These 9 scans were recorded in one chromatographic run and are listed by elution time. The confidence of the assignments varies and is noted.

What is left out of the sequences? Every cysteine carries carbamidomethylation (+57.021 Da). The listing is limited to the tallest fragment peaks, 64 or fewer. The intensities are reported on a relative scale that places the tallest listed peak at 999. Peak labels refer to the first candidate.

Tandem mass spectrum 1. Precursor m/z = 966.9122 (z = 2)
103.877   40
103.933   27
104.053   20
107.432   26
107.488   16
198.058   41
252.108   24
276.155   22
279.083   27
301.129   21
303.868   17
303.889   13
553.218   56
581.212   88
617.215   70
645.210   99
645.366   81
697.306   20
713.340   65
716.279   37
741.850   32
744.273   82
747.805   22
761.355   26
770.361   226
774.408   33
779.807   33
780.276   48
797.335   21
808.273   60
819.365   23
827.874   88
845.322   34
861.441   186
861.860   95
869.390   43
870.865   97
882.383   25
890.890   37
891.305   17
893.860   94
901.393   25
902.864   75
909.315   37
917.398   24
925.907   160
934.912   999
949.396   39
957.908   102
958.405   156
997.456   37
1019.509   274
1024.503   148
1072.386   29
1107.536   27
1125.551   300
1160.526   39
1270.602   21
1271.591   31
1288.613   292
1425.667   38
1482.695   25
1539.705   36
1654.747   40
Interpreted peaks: [(934.91, "parent-CH4SO 2+"), (1125.55, "y9"), (1288.61, "y10"), (770.36, "y13 2+"), (861.44, "y7"), (958.41, "parent-NH3 2+"), (1024.50, "y8"), (957.91, "parent-H2O 2+"), (645.21, "b6"), (893.86, "b15 2+"), (581.21, "b6-CH4SO"), (827.87, "y14 2+"), (744.27, "b7-CH4SO"), (645.37, "y5"), (617.22, "a6"), (713.34, "y11 2+"), (808.27, "b7"), (780.28, "a7"), (869.39, "y15-CH4SO 2+"), (1654.75, "y14"), (1425.67, "y11"), (909.32, "b8"), (1539.71, "y13"), (845.32, "b8-CH4SO"), (779.81, "b13 2+"), (774.41, "y6"), (741.85, "y12 2+"), (1271.59, "y10-NH3"), (1072.39, "b9"), (1107.54, "y9-H2O"), (279.08, "b2"), (761.36, "y13-H2O 2+"), (1482.70, "y12"), (901.39, "y15 2+"), (252.11, "internal GGH"), (819.37, "y14-NH3 2+"), (276.16, "y2"), (1270.60, "y10-H2O"), (301.13, "internal HY"), (104.05, "immonium M"), (891.31, "b8-H2O")]
Peptide candidates: {"MM[+15.9949]N[+0.9840]GGHYTYSENRVEK": "highly likely"}
Order not shown by the fragments: N12-R13

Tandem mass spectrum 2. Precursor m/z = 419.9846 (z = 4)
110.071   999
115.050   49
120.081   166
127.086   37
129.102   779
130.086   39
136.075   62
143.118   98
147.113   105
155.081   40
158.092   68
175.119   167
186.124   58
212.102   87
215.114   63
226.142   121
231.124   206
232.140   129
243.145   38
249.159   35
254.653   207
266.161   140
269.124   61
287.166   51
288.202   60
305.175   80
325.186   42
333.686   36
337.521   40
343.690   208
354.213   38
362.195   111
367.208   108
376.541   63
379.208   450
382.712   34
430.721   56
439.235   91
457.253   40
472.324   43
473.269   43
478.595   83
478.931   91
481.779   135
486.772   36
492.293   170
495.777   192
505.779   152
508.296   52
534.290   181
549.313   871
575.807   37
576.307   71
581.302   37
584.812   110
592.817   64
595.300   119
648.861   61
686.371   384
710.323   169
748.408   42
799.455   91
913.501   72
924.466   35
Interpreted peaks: [(110.07, "immonium H"), (549.31, "y5"), (379.21, "y3"), (686.37, "y6"), (343.69, "y6 2+"), (254.65, "b5 2+"), (495.78, "b10 2+"), (534.29, "y10 2+"), (492.29, "y4"), (175.12, "y1"), (120.08, "immonium F"), (505.78, "y9 2+"), (266.16, "internal KH"), (232.14, "y2"), (362.20, "b4-H2O"), (584.81, "y11 2+"), (367.21, "internal HKT"), (478.93, "y13 3+ isotope"), (439.24, "b9 2+"), (799.46, "y7"), (212.10, "internal PN"), (478.60, "y13 3+"), (305.18, "b6 2+"), (913.50, "y8"), (576.31, "y11-H2O 2+ isotope"), (158.09, "y1-NH3"), (592.82, "b12 2+"), (215.11, "y2-NH3"), (376.54, "b11 3+"), (269.12, "internal GPN"), (648.86, "y12 2+"), (186.12, "internal GK"), (430.72, "b9-NH3 2+"), (508.30, "b5"), (115.05, "b2"), (325.19, "internal PNL"), (457.25, "y8 2+"), (155.08, "internal GP"), (337.52, "y9 3+"), (243.15, "b3"), (127.09, "internal GP-CO"), (575.81, "y11-H2O 2+"), (333.69, "b7 2+"), (486.77, "b10-H2O 2+")]
Peptide candidates: {"GGKHKTGPNLHGLFGR as its M+1 isotope": "almost certain"}
Order not shown by the fragments: none

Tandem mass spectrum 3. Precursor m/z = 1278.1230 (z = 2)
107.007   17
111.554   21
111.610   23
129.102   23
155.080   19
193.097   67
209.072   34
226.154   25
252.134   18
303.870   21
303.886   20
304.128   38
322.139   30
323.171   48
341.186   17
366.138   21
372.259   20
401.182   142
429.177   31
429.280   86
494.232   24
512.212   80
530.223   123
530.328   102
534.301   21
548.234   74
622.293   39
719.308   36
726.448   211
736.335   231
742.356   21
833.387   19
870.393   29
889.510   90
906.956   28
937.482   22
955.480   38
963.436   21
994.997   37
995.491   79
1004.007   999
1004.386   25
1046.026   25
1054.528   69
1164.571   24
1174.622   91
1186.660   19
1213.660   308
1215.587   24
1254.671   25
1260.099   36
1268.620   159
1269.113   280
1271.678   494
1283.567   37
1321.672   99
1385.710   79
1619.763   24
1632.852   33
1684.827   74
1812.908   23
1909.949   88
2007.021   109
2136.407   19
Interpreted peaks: [(1004.01, "y20 2+"), (1271.68, "y12"), (1269.11, "parent-NH3 2+"), (726.45, "y7"), (1268.62, "parent-H2O 2+"), (530.22, "b5-H2O"), (2007.02, "y20"), (530.33, "y5"), (1174.62, "y11"), (889.51, "y8"), (1909.95, "y19"), (429.28, "y4"), (1385.71, "y13"), (995.49, "y20-NH3 2+"), (1684.83, "y16"), (548.23, "b5"), (1054.53, "y21 2+"), (323.17, "internal PPGA"), (955.48, "y19 2+"), (304.13, "internal GYT-H2O"), (1283.57, "b13"), (995.00, "y20-H2O 2+"), (429.18, "b4-H2O"), (322.14, "internal GYT"), (870.39, "b9"), (906.96, "y18 2+"), (226.15, "internal PK"), (1164.57, "y23 2+"), (494.23, "internal PPGAGN"), (1812.91, "y18"), (129.10, "y1-H2O"), (372.26, "y3"), (155.08, "internal PG"), (252.13, "internal PPG")]
Peptide candidates: {"EPGYTPPGAGNQNPPGMYPVTGPKK as its M+1 isotope": "almost certain"}
Order not shown by the fragments: E1-P2, G3-Y4, G8-A9, G10-Q12, P15-M17, P19-V20, P23-K25

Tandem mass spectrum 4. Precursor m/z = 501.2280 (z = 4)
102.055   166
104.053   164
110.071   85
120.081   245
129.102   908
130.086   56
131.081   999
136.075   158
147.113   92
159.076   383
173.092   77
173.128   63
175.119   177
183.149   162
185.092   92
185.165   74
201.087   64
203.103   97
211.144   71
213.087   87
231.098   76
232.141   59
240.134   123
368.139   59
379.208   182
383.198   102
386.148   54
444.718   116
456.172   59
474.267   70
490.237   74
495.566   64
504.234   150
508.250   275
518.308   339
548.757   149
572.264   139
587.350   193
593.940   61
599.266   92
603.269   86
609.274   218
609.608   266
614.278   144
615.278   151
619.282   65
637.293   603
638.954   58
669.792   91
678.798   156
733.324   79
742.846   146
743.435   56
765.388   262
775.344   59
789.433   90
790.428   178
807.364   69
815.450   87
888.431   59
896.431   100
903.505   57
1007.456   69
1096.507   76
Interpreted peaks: [(131.08, "a2"), (637.29, "y5"), (159.08, "b2"), (508.25, "y4"), (765.39, "y6"), (120.08, "immonium F"), (379.21, "y3"), (175.12, "y1"), (102.06, "immonium E"), (104.05, "immonium M"), (678.80, "y11 2+"), (615.28, "y15 3+"), (504.23, "y8-H2O 2+"), (548.76, "y9 2+"), (742.85, "y12 2+"), (614.28, "y10 2+"), (572.26, "y14 3+"), (383.20, "y6 2+"), (896.43, "y7"), (203.10, "internal ET-CO"), (669.79, "y11-H2O 2+"), (213.09, "internal ET-H2O"), (173.09, "internal AE-CO"), (231.10, "internal ET"), (1096.51, "y9"), (490.24, "y4-H2O"), (807.36, "y13 2+"), (1007.46, "y8-H2O"), (619.28, "y5-H2O"), (201.09, "internal AE"), (495.57, "y12 3+"), (232.14, "y2"), (775.34, "b7"), (638.95, "y16 3+")]
Peptide candidates: {"SAETEKEMAT[+27.9949]MKEEFGR": "highly likely"}
Order not shown by the fragments: A9-T10

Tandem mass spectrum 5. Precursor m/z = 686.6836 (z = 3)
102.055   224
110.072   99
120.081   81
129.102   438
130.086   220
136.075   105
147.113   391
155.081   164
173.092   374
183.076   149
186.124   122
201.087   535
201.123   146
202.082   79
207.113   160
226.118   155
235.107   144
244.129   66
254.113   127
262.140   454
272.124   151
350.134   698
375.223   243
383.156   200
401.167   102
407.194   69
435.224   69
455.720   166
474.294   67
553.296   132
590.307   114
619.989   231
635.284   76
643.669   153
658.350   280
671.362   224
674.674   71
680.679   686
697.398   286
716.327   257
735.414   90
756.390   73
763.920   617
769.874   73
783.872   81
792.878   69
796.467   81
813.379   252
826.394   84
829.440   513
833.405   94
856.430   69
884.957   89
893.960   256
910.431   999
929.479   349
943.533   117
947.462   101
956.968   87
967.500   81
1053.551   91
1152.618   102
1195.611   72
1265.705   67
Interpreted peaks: [(680.68, "parent-H2O 3+"), (763.92, "y13 2+"), (201.09, "b2"), (829.44, "y14 2+"), (262.14, "y2"), (129.10, "y1-H2O"), (147.11, "y1"), (173.09, "a2"), (929.48, "y16 2+"), (893.96, "y15 2+"), (375.22, "y3"), (619.99, "y16 3+"), (671.36, "y11 2+"), (102.06, "a1"), (130.09, "y1-NH3"), (383.16, "b4-H2O"), (207.11, "internal SF-CO"), (643.67, "y17 3+"), (272.12, "b3"), (183.08, "b2-H2O"), (235.11, "internal SF"), (254.11, "b3-H2O"), (186.12, "internal GK"), (136.08, "immonium Y"), (401.17, "b4"), (947.46, "b17-H2O 2+"), (833.41, "b15-H2O 2+"), (735.41, "y12 2+"), (884.96, "y15-H2O 2+"), (783.87, "b14-H2O 2+"), (120.08, "immonium F"), (792.88, "b14 2+"), (474.29, "y4"), (244.13, "a3")]
Peptide candidates: {"EAAEMGKGSFK[+28.0313]YAWVLDK": "more likely than not", "EAAEMGK[+28.0313]GSFKYAWVLDK": "less likely"}
The doubt is over which residue is modified.

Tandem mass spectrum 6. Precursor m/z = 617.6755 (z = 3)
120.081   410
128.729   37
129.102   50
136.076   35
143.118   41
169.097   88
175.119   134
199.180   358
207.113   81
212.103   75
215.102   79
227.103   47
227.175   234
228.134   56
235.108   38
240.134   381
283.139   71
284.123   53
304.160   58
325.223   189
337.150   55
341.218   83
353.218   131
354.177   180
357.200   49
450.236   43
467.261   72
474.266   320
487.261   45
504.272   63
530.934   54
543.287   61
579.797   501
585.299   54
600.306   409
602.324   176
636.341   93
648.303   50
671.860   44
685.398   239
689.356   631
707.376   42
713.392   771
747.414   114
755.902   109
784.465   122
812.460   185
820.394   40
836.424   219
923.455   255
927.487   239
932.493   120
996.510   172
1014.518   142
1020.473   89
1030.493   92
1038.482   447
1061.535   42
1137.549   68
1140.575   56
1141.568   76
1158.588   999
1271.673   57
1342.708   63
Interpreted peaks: [(1158.59, "y10"), (579.80, "y10 2+"), (120.08, "immonium F"), (240.13, "internal PAA"), (199.18, "a2"), (227.18, "b2"), (354.18, "internal NPAA"), (353.22, "internal PAAI"), (932.49, "y8"), (747.41, "y6"), (755.90, "y14 2+"), (636.34, "y11 2+"), (341.22, "b3"), (1141.57, "y10-NH3"), (283.14, "internal NPA"), (1342.71, "y12"), (504.27, "y14 3+"), (1271.67, "y11"), (1140.58, "y10-H2O"), (284.12, "internal PEG"), (129.10, "y1-H2O"), (487.26, "y4"), (671.86, "y12 2+"), (707.38, "y13 2+"), (1061.54, "y9")]
Peptide candidates: {"ILNPAAIPEGQFID[-18.0106]SRK": "more likely than not", "ILNPAAIPEGQFIDS[-18.0106]RK": "less likely"}
The doubt is over which residue is modified.

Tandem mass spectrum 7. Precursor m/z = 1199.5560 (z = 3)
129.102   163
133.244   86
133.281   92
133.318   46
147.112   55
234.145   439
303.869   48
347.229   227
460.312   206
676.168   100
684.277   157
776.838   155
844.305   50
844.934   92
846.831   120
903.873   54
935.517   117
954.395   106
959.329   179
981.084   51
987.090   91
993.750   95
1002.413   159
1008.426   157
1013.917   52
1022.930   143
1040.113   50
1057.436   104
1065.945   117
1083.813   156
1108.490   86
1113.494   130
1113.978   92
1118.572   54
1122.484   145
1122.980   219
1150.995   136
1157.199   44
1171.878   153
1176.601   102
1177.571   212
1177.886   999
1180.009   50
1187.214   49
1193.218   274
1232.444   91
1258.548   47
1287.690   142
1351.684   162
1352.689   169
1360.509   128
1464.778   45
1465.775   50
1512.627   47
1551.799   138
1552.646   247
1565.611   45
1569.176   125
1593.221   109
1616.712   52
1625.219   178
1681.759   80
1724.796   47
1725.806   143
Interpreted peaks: [(234.15, "y2"), (1193.22, "parent-NH3 3+"), (347.23, "y3"), (1122.98, "b18 2+ isotope"), (460.31, "y4"), (959.33, "b7"), (1352.69, "y15 isotope"), (129.10, "y1-H2O"), (1351.68, "y15"), (684.28, "b5"), (1122.48, "b18 2+"), (1287.69, "y15-CH4SO"), (1551.80, "y17"), (1151.00, "b19 2+"), (1360.51, "b10"), (846.83, "b13 2+"), (1065.95, "b17 2+"), (935.52, "y9"), (1057.44, "b17-NH3 2+"), (844.93, "y18 2+"), (1113.98, "b18-NH3 2+"), (1232.44, "b9"), (147.11, "y1"), (1013.92, "b16-NH3 2+"), (1465.78, "y16 isotope"), (844.31, "b6"), (1258.55, "b22 2+"), (1464.78, "y16")]
Peptide candidates: {"KECEHCDCLQGFQLTHSLGGGTGSGM[+15.9949]GTLLISK as its M+2 isotope": "almost certain"}
Order not shown by the fragments: K1-H5, C8-L9, G11-Q13, L14-T15, G20-T22, G23-S24, G25-L29

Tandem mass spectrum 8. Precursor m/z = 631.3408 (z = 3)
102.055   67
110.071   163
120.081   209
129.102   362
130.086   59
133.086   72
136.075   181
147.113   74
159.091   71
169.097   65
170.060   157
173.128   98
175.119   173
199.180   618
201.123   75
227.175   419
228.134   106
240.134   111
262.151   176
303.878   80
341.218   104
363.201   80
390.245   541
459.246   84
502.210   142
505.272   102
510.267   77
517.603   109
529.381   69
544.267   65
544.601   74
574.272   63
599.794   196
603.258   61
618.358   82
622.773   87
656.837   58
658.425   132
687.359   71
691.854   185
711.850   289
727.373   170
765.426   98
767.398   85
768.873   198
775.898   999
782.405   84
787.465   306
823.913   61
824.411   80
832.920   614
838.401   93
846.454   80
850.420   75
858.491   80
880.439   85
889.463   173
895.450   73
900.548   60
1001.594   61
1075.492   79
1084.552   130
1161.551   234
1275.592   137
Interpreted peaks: [(129.10, "y1-H2O"), (787.47, "y6"), (658.43, "y5"), (173.13, "a2"), (782.41, "y12 2+"), (846.45, "y13 2+"), (201.12, "b2"), (147.11, "y1"), (159.09, "immonium W"), (529.38, "y4"), (102.06, "immonium E"), (544.27, "b9-H2O 2+"), (1001.59, "y8"), (900.55, "y7"), (130.09, "y1-NH3")]
Peptide candidates: {"VTKEQW[+3.9949]DTIEELIRK": "less likely"}

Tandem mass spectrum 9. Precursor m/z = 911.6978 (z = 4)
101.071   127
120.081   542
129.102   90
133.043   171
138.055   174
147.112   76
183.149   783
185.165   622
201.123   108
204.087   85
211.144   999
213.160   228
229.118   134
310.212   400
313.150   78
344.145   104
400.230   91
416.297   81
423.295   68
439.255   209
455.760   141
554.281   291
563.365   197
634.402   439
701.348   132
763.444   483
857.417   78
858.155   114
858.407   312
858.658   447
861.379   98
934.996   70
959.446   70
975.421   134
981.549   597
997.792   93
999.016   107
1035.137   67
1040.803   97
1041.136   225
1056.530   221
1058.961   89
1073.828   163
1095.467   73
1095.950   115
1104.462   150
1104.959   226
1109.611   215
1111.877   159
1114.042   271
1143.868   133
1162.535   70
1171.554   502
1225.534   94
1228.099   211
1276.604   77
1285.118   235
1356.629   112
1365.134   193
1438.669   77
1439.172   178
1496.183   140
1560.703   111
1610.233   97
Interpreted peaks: [(211.14, "internal PL"), (183.15, "internal PL-CO"), (185.17, "a2"), (981.55, "y8"), (120.08, "immonium F"), (1171.55, "y19 2+"), (763.44, "y6"), (858.66, "y28 4+ 2nd isotope"), (634.40, "y5"), (310.21, "b3"), (858.41, "y28 4+ isotope"), (554.28, "internal PLVED"), (1114.04, "y18 2+"), (1285.12, "y21 2+"), (213.16, "b2"), (1041.14, "y25 3+ isotope"), (1056.53, "y17 2+"), (1109.61, "y9"), (1228.10, "y20 2+"), (439.26, "internal PLVE"), (563.37, "y4"), (1365.13, "y22 2+"), (1439.17, "y23 2+ isotope"), (133.04, "immonium C(cam)"), (1073.83, "y26 3+"), (455.76, "y7 2+"), (1496.18, "y24 2+"), (229.12, "internal VE"), (1143.87, "y28 3+"), (701.35, "internal PLVEDF"), (101.07, "immonium Q"), (858.16, "y28 4+"), (1356.63, "y22-NH3 2+"), (1560.70, "y25 2+"), (201.12, "internal VE-CO"), (999.02, "y16 2+"), (344.15, "internal VED"), (1040.80, "y25 3+"), (1610.23, "y26 2+"), (997.79, "y24 3+"), (129.10, "y1-H2O"), (416.30, "y3"), (1276.60, "y21-NH3 2+"), (1438.67, "y23 2+"), (147.11, "y1"), (959.45, "y23 3+"), (423.30, "b4")]
Peptide candidates: {"LVPLVEDFCNLDDDELRESCLQAFEAFLRK as its M+2 isotope": "almost certain"}
Order not shown by the fragments: L1-V2, E15-L21, L28-R29

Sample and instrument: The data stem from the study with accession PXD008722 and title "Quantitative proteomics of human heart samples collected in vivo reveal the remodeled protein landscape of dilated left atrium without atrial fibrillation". Organism of origin: Homo sapiens. Recorded for this sample: material: right atrium biopsy; clinical group: mitral valve regurgitation; fraction: 4. Cleaved with trypsin. The measurements used Q Exactive as the mass spectrometer and HCD for fragmentation.